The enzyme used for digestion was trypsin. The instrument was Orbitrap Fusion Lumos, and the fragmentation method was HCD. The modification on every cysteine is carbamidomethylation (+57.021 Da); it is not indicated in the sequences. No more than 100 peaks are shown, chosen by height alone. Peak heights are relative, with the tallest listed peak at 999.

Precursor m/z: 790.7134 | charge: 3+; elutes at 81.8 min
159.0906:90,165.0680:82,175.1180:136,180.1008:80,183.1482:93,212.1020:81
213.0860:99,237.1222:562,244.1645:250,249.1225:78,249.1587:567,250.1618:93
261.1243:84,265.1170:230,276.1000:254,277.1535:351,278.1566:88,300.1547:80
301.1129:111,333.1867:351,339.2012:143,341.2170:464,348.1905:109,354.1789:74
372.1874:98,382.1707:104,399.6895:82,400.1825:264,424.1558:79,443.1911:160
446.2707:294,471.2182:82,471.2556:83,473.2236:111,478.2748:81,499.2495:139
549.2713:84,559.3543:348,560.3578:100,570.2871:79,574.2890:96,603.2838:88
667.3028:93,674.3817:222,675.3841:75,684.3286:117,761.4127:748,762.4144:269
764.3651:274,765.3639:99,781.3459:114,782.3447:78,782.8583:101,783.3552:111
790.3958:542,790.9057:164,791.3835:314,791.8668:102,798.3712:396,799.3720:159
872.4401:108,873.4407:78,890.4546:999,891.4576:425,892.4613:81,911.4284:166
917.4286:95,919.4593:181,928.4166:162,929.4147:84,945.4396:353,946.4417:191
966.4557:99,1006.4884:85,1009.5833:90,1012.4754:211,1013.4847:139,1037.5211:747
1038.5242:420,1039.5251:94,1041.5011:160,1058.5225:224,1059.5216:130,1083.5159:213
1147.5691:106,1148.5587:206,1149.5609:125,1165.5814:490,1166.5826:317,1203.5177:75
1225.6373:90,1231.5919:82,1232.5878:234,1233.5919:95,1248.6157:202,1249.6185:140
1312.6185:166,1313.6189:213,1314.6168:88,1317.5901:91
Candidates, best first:
1) VDGGAVANNFLM(ox)QFQ(deam)SDILGTR	almost certain
Monoisotopic mass: 2369.1322 Da; Intensity explained: 58%; Backbone bonds with an ion: 16 of 21; Neutral mass: 2369.118 Da; Order not shown by the fragments: V1-A5, G20-T21
Peaks accounted for:
175.1180 y1
261.1243 internal LM(ox)
276.1000 internal M(ox)Q
301.1129 internal DGGA
333.1867 y3
372.1874 a5
382.1707 b5-H2O
400.1825 b5
446.2707 y4
471.2556 a6
499.2495 b6
559.3543 y5
560.3578 y5 isotope
570.2871 b7
574.2890 y10-H2O++
667.3028 b8-NH3
674.3817 y6
675.3841 y6 isotope
684.3286 b8
761.4127 y7
762.4144 y7 isotope
781.3459 b9-NH3
782.3447 b9-NH3 isotope
798.3712 b9
799.3720 b9 isotope
872.4401 y8-H2O
873.4407 y8-H2O isotope
890.4546 y8
891.4576 y8 isotope
892.4613 y8 2nd isotope
928.4166 b10-NH3
929.4147 b10-NH3 isotope
945.4396 b10
946.4417 b10 isotope
1037.5211 y9
1038.5242 y9 isotope
1039.5251 y9 2nd isotope
1041.5011 b11-NH3
1058.5225 b11
1059.5216 b11 isotope
1147.5691 y10-H2O
1148.5587 y10-NH3
1149.5609 y10-NH3 isotope
1165.5814 y10
1166.5826 y10 isotope
1248.6157 y11-CH4SO
1249.6185 y11-CH4SO isotope
1312.6185 y11
1313.6189 y11 isotope
1314.6168 y11 2nd isotope